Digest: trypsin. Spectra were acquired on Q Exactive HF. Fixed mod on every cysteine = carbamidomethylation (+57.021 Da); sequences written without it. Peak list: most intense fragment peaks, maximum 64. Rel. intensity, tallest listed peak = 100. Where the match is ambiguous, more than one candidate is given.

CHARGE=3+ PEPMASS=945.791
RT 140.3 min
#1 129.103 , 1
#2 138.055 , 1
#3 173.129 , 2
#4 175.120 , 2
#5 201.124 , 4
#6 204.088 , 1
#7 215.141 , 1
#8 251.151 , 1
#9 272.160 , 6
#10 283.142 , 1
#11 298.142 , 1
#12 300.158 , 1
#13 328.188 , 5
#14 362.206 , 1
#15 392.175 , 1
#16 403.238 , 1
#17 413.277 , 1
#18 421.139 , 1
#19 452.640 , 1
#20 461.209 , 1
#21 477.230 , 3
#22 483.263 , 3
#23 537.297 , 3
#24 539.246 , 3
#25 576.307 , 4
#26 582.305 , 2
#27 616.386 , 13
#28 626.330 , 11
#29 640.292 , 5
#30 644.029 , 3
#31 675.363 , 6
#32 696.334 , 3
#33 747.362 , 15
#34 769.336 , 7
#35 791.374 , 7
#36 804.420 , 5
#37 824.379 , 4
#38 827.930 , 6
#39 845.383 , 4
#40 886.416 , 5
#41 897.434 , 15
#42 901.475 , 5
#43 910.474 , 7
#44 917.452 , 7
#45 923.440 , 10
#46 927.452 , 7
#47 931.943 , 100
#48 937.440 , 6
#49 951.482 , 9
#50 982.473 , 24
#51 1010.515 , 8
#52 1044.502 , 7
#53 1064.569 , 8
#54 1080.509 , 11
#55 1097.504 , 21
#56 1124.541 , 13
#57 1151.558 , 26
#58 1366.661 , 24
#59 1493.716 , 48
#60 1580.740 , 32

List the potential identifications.
SLALGQSSQTPGQSPQEEIKETFGCR [secure, 99%]

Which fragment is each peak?
931.943 (y16^2), 1493.716 (y12), 1580.740 (y13), 982.473 (y17^2), 897.434 (y7), 747.362 (y12^2), 1124.541 (y20-H2O^2), 923.440 (y16-NH3^2), 1010.515 (y8), 769.336 (y6), 272.160 (b3), 640.292 (y5), 201.124 (b2), 539.246 (y4), 175.120 (y1), 173.129 (a2), 283.142 (int(PGQ)), 392.175 (y3)